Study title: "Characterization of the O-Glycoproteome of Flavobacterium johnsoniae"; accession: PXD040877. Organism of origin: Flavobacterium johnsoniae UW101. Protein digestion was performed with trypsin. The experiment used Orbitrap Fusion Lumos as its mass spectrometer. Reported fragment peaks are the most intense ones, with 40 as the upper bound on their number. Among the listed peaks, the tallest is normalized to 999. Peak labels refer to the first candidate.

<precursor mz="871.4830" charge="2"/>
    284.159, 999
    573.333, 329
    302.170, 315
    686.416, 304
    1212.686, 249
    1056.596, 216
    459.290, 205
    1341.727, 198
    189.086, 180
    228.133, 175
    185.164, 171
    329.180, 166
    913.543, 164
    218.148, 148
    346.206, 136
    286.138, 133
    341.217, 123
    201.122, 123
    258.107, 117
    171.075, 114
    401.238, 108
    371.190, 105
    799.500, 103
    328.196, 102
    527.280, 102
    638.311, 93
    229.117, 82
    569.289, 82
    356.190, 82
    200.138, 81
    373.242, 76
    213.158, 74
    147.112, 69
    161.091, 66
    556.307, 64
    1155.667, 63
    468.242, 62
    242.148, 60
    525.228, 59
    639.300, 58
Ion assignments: 147.112 y1 | 218.148 y2 | 346.206 y3 | 459.290 y4 | 573.333 y5 | 686.416 y6 | 799.500 y7 | 913.543 y8 | 1056.596 y9 | 1155.667 y10 | 1212.686 y11 | 1341.727 y12 | 189.086 b2 | 302.170 b3 | 401.238 b4 | 200.138 y2-H2O | 201.122 y2-NH3 | 328.196 y3-H2O | 329.180 y3-NH3 | 556.307 y5-NH3 | 171.075 b2-H2O | 284.159 b3-H2O | 569.289 b6-H2O | 161.091 a2 | 373.242 a4 | 185.164 int LV-CO | 213.158 int LV | 228.133 int NI | 229.117 int VE | 242.148 int LQ | 258.107 int E[Methyl]N | 286.138 int VEG | 341.217 int NIL | 356.190 int NLQ | 371.190 int E[Methyl]NI
What it could be:
- TSLVEGVE[Methyl]NILNLQAK, probable, 90%
Mods: methylation on E8; Theoretical neutral mass: 1740.9622 Da; Precursor error: -6.1 ppm; Share of listed intensity explained: 94%; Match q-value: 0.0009; Protein match: Ferritin (Fjoh_0690, A5FM49); Protein's organism: Flavobacterium johnsoniae; Measured neutral mass: 1740.951 Da